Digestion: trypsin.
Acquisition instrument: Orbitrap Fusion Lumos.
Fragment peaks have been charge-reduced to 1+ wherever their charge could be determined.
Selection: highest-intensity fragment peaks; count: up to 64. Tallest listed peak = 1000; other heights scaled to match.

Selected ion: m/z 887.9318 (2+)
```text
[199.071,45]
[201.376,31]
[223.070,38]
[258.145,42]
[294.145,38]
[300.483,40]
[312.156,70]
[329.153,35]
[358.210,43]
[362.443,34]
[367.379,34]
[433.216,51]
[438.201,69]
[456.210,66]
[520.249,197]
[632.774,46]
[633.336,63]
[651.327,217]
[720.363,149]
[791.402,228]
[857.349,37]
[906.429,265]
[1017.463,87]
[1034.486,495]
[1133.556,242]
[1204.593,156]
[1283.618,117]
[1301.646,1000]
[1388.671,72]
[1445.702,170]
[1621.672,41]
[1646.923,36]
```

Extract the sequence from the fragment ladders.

The precursor at m/z 887.9318 with charge 2+ has a neutral mass of 1773.849 Da.

y-ion series, C-terminus onward, starting at 19.018 (water plus a proton):
y(n) 433.216: +414.198 = an open gap
y(n) 520.249: +87.033 = S
y(n) 633.336: +113.087 = L/I
y(n) 720.363: +87.027 = S
y(n) 791.402: +71.039 = A
y(n) 906.429: +115.027 = D
y(n) 1034.486: +128.057 = Q
y(n) 1133.556: +99.070 = V
y(n) 1204.593: +71.037 = A
y(n) 1301.646: +97.053 = P
y(n) 1388.671: +87.025 = S
y(n) 1445.702: +57.031 = G
Subtract the last y ion from the whole peptide (MH+): 329.15 = an open gap

The steps fix [329.15]GSPAVQDASLS[414.198], where a mass stands for residues that they leave open. Each L may be isoleucine.

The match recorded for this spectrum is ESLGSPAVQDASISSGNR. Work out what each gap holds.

ESL weighs 329.159, for the gap of 329.15.
SGNR weighs 414.198, for the gap of 414.198.
Its calculated mass is 1773.849 Da, and the precursor gives 1773.849.

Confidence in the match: confident, 99%
Peaks accounted for: 1301.646 y13, 1034.486 y10, 906.429 y9, 1133.556 y11, 791.402 y8, 651.327 y13(2+), 520.249 y5, 1445.702 y15, 1204.593 y12, 720.363 y7, 1017.463 y10-NH3, 1388.671 y14, 312.156 b3-H2O, 456.210 b5-H2O, 633.336 y6, 433.216 y4, 199.071 b2-H2O, 258.145 int SLG, 329.153 y3-NH3